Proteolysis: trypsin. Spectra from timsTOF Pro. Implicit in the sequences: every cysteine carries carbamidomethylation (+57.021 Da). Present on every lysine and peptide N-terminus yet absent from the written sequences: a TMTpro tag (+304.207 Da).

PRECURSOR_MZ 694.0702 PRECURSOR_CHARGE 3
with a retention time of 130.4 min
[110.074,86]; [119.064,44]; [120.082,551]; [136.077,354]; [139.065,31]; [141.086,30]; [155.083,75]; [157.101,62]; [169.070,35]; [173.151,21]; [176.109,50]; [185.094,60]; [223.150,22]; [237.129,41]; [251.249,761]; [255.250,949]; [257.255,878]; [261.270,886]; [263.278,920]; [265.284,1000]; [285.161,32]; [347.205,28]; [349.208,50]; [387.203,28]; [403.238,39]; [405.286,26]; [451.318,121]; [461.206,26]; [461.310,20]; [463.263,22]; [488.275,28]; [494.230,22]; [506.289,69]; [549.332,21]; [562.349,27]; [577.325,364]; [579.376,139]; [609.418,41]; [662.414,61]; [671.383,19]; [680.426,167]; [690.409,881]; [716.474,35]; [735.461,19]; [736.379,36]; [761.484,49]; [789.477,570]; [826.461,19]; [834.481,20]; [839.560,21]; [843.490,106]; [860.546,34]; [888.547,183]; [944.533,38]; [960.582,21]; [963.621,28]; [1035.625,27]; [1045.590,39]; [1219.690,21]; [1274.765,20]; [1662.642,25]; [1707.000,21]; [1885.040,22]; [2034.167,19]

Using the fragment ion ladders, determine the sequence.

Charge 3+ and m/z 694.0702 put the neutral mass of the precursor at 2079.189 Da.

Starting from water plus a proton (19.018), the y series reads from the C-terminus:
y1 451.318: +432.300 = K(+304.21)
y2 579.376: +128.058 = Q
y3 680.426: +101.050 = T
y4 843.490: +163.064 = Y
y5 944.533: +101.043 = T
y6 1045.590: +101.057 = T
Going from the last y ion to the whole peptide (MH+): 1034.61 = a gap, not read here

b ions read from the N-terminal end; the starting point is a proton (1.007):
b2 506.289: +505.282 = tentatively N + S, after taking off the terminal +304.21, order unknown
b3 577.325: +71.036 = A
b4 690.409: +113.084 = L/I
b5 789.477: +99.068 = V
b6 888.547: +99.070 = V
b7 1035.625: +147.078 = F

What the steps support is {505.282}ALVVFTTYTQK; they leave the rest open. Mass does not tell L from I, so L stands for either.

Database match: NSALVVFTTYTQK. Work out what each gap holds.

Gap 505.282 -> [+304.2071]-NS (505.282)
Whole peptide: calculated 2079.186 Da, measured 2079.189.

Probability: 0.99
Identified fragments: 120.082 = imm. F, 136.077 = imm. Y, 451.318 = y1, 488.275 = b2-18, 506.289 = b2, 549.332 = a3, 562.349 = y2-17, 577.325 = b3, 579.376 = y2, 662.414 = y3-18, 680.426 = y3, 690.409 = b4, 761.484 = a5, 789.477 = b5, 826.461 = y4-17, 843.490 = y4, 860.546 = a6, 888.547 = b6, 944.533 = y5, 1035.625 = b7, 1045.590 = y6, 1219.690 = b9-18